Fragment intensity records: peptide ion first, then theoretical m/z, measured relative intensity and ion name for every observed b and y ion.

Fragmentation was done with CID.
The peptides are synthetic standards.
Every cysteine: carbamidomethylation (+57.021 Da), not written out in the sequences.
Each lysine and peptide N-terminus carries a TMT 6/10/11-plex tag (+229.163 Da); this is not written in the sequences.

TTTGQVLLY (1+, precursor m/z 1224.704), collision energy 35
  (432.266, 20) "b2"
  (533.313, 60) "b3"
  (590.335, 70) "b4"
  (718.393, 600) "b5"
  (817.462, 880) "b6"
  (894.493, 10) "y8"
  (930.546, 1000) "b7"
  (1043.630, 1000) "b8"

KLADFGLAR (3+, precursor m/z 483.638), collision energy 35
  (175.119, 60) "y1"
  (294.218, 60) "b1^2+"
  (350.760, 60) "b2^2+"
  (386.278, 80) "b3^2+"
  (416.262, 20) "y4"
  (443.792, 1000) "b4^2+"
  (517.326, 30) "b5^2+"
  (545.837, 230) "b6^2+"
  (563.330, 450) "y5"
  (587.428, 10) "b1"
  (602.379, 250) "b7^2+"
  (637.897, 250) "b8^2+"
  (678.357, 50) "y6"
  (749.394, 30) "y7"
  (862.478, 30) "y8"

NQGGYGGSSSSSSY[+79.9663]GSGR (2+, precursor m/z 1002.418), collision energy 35
  (344.213, 270) "b1"
  (376.194, 170) "y4"
  (472.272, 500) "b2"
  (484.179, 30) "y9^2+"
  (529.293, 230) "b3"
  (571.211, 50) "y11^2+"
  (586.315, 360) "b4"
  (599.722, 40) "y12^2+"
  (619.224, 240) "y5"
  (706.256, 150) "y6"
  (738.275, 20) "y15^2+"
  (749.378, 940) "b5"
  (766.786, 30) "y16^2+"
  (793.288, 370) "y7"
  (806.399, 550) "b6"
  (830.815, 70) "y17^2+"
  (863.421, 470) "b7"
  (880.320, 420) "y8"
  (950.453, 690) "b8"
  (967.352, 1000) "y9"
  (1037.485, 470) "b9"
  (1054.384, 490) "y10"
  (1124.517, 500) "b10"
  (1141.416, 250) "y11"
  (1198.437, 360) "y12"
  (1211.549, 470) "b11"
  (1255.459, 580) "y13"
  (1298.581, 200) "b12"
  (1385.613, 130) "b13"
  (1418.522, 190) "y14"
  (1475.543, 120) "y15"
  (1532.565, 230) "y16"
  (1628.643, 100) "b14"
  (1685.664, 50) "b15"
  (1772.696, 10) "b16"
  (1829.718, 200) "b17"

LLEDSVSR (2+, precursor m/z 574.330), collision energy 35
  (175.119, 40) "y1"
  (262.151, 10) "y2"
  (343.254, 110) "b1"
  (361.219, 10) "y3"
  (448.251, 960) "y4"
  (456.338, 80) "b2"
  (563.278, 140) "y5"
  (585.381, 110) "b3"
  (692.321, 70) "y6"
  (700.408, 1000) "b4"
  (787.440, 120) "b5"
  (805.405, 200) "y7"
  (886.508, 120) "b6"
  (973.540, 120) "b7"

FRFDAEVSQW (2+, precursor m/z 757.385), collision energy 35
  (333.156, 20) "y2"
  (420.188, 20) "y3"
  (433.740, 10) "b5^2+"
  (498.261, 290) "b6^2+"
  (519.256, 20) "y4"
  (533.340, 60) "b2"
  (547.795, 120) "b7^2+"
  (569.270, 10) "y9^2+"
  (591.311, 250) "b8^2+"
  (648.299, 30) "y5"
  (655.341, 1000) "b9^2+"
  (680.408, 30) "b3"
  (719.336, 60) "y6"
  (795.435, 310) "b4"
  (866.472, 40) "b5"
  (995.515, 140) "b6"
  (1094.583, 170) "b7"
  (1137.532, 10) "y9"
  (1181.615, 90) "b8"
  (1309.674, 50) "b9"

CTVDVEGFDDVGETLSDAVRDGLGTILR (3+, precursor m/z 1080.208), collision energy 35
  (390.201, 60) "b1"
  (491.249, 80) "b2"
  (500.799, 20) "y9^2+"
  (502.335, 20) "y4"
  (550.333, 20) "y10^2+"
  (559.356, 40) "y5"
  (585.851, 620) "y11^2+"
  (590.317, 100) "b3"
  (643.365, 50) "y12^2+"
  (672.440, 40) "y6"
  (686.881, 50) "y13^2+"
  (705.344, 660) "b4"
  (729.462, 850) "y7"
  (743.423, 40) "y14^2+"
  (793.947, 280) "y15^2+"
  (804.412, 200) "b5"
  (844.489, 110) "y8"
  (858.468, 80) "y16^2+"
  (886.979, 50) "y17^2+"
  (933.455, 380) "b6"
  (936.513, 900) "y18^2+"
  (990.476, 150) "b7"
  (994.026, 520) "y19^2+"
  (1000.590, 40) "y9"
  (1051.540, 200) "y20^2+"
  (1099.658, 20) "y10"
  (1125.074, 40) "y21^2+"
  (1137.545, 80) "b8"
  (1153.585, 330) "y22^2+"
  (1170.695, 100) "y11"
  (1198.068, 110) "b20^2+"
  (1218.106, 120) "y23^2+"
  (1252.572, 340) "b9"
  (1255.581, 520) "b21^2+"
  (1267.640, 1000) "y24^2+"
  (1284.092, 60) "b22^2+"
  (1285.722, 20) "y12"
  (1325.154, 260) "y25^2+"
  (1340.634, 60) "b23^2+"
  (1367.599, 580) "b10"
  (1369.145, 270) "b24^2+"
  (1372.754, 20) "y13"
  (1374.688, 140) "y26^2+"
  (1419.669, 60) "b25^2+"
  (1425.212, 110) "y27^2+"
  (1466.667, 90) "b11"
  (1476.211, 50) "b26^2+"
  (1485.838, 20) "y14"
  (1523.689, 90) "b12"
  (1532.753, 360) "b27^2+"
  (1586.886, 20) "y15"
  (1652.731, 110) "b13"
  (1715.929, 10) "y16"
  (1753.779, 10) "b14"
  (1866.863, 10) "b15"
  (1872.019, 20) "y18"
  (1953.895, 10) "b16"
  (1987.045, 20) "y19"

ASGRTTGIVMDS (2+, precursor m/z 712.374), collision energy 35
  (301.207, 20) "b1"
  (430.743, 20) "b7^2+"
  (487.285, 50) "b8^2+"
  (536.819, 130) "b9^2+"
  (601.362, 20) "b4"
  (602.339, 140) "b10^2+"
  (659.853, 1000) "b11^2+"
  (973.563, 40) "b8"
  (1036.509, 10) "y10"
  (1072.631, 40) "b9"
  (1123.541, 20) "y11"

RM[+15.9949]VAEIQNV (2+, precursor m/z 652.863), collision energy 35
  (232.129, 50) "y2"
  (360.188, 30) "y3"
  (386.271, 40) "b1"
  (416.731, 100) "b5^2+"
  (473.272, 90) "y4"
  (533.307, 20) "b2"
  (537.302, 370) "b7^2+"
  (594.324, 1000) "b8^2+"
  (602.314, 20) "y5"
  (632.375, 60) "b3"
  (673.352, 20) "y6"
  (703.412, 50) "b4"
  (772.420, 10) "y7"
  (832.455, 120) "b5"
  (945.539, 140) "b6"
  (1073.598, 100) "b7"